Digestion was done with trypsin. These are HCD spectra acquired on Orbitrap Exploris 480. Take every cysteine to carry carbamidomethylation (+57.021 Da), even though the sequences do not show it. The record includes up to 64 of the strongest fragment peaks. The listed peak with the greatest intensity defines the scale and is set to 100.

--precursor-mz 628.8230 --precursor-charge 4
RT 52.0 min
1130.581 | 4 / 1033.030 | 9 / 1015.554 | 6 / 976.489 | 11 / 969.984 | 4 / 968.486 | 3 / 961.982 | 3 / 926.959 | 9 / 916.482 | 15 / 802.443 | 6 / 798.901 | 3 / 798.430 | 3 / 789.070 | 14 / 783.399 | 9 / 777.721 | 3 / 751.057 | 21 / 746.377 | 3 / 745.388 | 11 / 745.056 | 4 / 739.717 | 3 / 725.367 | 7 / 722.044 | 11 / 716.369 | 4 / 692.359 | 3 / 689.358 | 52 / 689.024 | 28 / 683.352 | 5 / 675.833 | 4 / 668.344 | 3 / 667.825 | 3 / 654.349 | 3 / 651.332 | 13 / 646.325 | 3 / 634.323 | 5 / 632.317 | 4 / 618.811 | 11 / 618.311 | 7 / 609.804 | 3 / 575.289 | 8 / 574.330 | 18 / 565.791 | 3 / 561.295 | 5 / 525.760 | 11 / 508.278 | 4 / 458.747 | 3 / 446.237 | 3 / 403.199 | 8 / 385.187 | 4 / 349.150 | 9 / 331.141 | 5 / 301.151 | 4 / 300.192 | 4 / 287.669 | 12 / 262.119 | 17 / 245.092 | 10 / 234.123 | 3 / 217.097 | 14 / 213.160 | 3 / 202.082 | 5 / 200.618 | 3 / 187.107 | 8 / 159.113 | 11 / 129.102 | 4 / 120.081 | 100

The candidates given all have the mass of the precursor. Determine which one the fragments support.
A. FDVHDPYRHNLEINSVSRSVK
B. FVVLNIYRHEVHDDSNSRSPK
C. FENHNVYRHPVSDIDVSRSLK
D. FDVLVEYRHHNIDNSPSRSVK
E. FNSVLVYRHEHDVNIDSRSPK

Which one? E, FNSVLVYRHEHDVNIDSRSPK.

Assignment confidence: near certain
Fragment annotation: 120.081 [imm. F], 129.102 [y1-H2O], 159.113 [internal SV-CO], 187.107 [internal SV], 202.082 [internal NS], 213.160 [internal VL], 234.123 [a2], 245.092 [b2-NH3], 262.119 [b2], 287.669 [y5^2], 300.192 [internal SVL], 301.151 [internal NSV], 331.141 [b3-H2O], 349.150 [b3], 458.747 [y8^2], 508.278 [y9^2], 561.295 [b5], 565.791 [y10^2], 574.330 [y5], 618.311 [y15^3], 634.323 [y11^2], 651.332 [y16^3], 689.024 [y17^3], 689.358 [y6], 722.044 [y18^3], 751.057 [y19^3], 789.070 [y20^3], 798.901 [b13^2], 802.443 [y7], 916.482 [y8], 926.959 [y15^2], 969.984 [b16^2], 976.489 [y16^2], 1015.554 [y9], 1033.030 [y17^2], 1130.581 [y10]